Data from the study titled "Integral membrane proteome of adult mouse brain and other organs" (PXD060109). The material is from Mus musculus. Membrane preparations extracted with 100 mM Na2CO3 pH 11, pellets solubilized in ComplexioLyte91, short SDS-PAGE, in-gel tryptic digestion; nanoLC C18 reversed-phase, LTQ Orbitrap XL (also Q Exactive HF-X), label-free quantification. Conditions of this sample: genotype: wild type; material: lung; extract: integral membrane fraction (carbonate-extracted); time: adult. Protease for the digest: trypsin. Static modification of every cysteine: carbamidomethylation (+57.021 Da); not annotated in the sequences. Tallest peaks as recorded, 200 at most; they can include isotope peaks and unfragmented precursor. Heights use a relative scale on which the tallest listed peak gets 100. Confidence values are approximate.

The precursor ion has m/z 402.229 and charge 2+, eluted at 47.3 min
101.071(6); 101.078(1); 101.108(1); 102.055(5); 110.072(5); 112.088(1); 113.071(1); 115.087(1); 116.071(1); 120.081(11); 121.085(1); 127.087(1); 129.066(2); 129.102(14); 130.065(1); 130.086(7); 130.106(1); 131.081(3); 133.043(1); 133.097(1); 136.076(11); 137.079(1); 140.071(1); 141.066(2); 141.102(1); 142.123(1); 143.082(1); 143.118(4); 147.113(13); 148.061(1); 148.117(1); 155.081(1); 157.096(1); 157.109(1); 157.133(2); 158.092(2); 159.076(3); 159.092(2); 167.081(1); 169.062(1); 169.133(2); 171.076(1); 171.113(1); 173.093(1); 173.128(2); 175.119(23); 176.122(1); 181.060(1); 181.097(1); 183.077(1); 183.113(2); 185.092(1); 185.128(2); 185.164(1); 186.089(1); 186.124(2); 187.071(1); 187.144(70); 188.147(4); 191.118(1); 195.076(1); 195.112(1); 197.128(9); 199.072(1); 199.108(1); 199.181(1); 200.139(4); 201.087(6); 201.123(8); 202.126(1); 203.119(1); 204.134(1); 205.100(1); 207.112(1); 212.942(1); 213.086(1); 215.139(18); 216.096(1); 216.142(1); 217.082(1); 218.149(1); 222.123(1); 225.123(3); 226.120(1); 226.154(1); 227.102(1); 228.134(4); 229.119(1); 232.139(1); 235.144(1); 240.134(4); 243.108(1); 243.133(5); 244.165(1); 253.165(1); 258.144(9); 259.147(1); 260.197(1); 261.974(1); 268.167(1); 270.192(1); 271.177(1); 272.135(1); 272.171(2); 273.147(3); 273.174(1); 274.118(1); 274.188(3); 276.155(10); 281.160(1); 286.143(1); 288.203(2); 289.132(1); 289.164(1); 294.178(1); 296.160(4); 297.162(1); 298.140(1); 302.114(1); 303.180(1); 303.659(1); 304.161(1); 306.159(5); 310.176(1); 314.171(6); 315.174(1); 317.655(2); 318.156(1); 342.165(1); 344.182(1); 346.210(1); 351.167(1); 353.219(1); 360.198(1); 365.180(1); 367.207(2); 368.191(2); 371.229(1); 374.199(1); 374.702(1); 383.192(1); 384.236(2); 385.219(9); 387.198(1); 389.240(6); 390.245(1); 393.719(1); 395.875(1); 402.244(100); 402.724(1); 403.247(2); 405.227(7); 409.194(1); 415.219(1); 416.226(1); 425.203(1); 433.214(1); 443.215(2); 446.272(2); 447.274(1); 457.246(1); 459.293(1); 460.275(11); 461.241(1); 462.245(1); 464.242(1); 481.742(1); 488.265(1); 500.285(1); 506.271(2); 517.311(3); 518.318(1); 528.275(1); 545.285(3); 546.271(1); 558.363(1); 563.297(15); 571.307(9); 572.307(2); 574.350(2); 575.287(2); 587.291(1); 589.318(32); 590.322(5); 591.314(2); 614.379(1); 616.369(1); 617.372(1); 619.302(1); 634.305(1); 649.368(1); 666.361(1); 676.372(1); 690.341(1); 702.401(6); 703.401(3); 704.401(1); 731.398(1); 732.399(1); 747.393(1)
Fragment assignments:
| m/z | ion |
|---|---|
| 101.108 | immonium K |
| 102.055 | immonium E |
| 129.102 | y1-H2O |
| 130.086 | y1-NH3 |
| 130.106 | y1-H2O isotope |
| 147.113 | y1 |
| 148.117 | y1 isotope |
| 157.133 | internal AL-CO |
| 173.093 | internal EA-CO |
| 183.077 | internal EA-H2O |
| 185.128 | internal AL |
| 187.144 | a2 |
| 188.147 | a2 isotope |
| 197.128 | b2-H2O |
| 201.087 | internal EA |
| 215.139 | b2 |
| 216.142 | b2 isotope |
| 225.123 | internal LE-H2O |
| 243.133 | internal LE |
| 258.144 | y2-H2O |
| 259.147 | y2-H2O isotope |
| 276.155 | y2 |
| 296.160 | internal LEA-H2O |
| 297.162 | internal LEA-H2O isotope |
| 314.171 | internal LEA |
| 315.174 | internal LEA isotope |
| 344.182 | b3 |
| 371.229 | y3-H2O |
| 389.240 | y3 |
| 390.245 | y3 isotope |
| 393.719 | precursor-NH3^2 |
| 415.219 | b4 |
| 443.215 | internal EALE |
| 460.275 | y4 |
| 571.307 | y5-H2O |
| 572.307 | y5-H2O isotope |
| 589.318 | y5 |
| 590.322 | y5 isotope |
| 702.401 | y6 |
| 703.401 | y6 isotope |
| 704.401 | y6 2nd isotope |
Assignment: TLEALEK
Chance of being right: 99%
Other possibilities: none in contention
Modifications: none
Molecular formula: C35H62N8O13
Calculated monoisotopic mass: 802.4436 Da
Explained intensity: 43%
Backbone bonds with an ion: 6 of 6
Measured neutral mass: 802.443 Da
Order not shown by the fragments: none